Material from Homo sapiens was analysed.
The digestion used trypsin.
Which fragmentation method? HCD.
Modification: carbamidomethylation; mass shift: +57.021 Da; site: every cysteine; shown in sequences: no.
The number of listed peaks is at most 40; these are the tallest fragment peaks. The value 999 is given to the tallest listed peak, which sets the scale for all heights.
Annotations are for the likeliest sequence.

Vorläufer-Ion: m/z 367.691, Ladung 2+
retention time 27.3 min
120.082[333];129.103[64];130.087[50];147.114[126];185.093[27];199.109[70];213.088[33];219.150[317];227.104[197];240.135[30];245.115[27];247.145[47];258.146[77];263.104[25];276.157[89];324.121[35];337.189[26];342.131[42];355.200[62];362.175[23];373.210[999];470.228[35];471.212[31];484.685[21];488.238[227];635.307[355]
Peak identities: [(147.114, "y1 +K"), (276.157, "y2 +E"), (373.210, "y3 +P"), (488.238, "y4 +D"), (635.307, "y5 +F"), (247.145, "b2 +VF"), (362.175, "b3 +D"), (129.103, "y1-H2O"), (130.087, "y1-NH3"), (258.146, "y2-H2O"), (355.200, "y3-H2O"), (470.228, "y4-H2O"), (471.212, "y4-NH3"), (219.150, "a2"), (185.093, "internal-DP-CO"), (199.109, "internal-PE-CO"), (213.088, "internal-DP"), (227.104, "internal-PE"), (263.104, "internal-FD"), (324.121, "internal-DPE-H2O"), (342.131, "internal-DPE"), (120.082, "imm(F)")]
Candidate: VFDPEK (99%)
PTMs: none; Chemical formula: C34H51N7O11; Matched intensity: 97%; Bonds covered: 5 of 5; From protein: Non-structural maintenance of chromosomes element 1 homolog (NSMCE1, Q8WV22); Organism: Homo sapiens; Order not fixed by the main ion series: none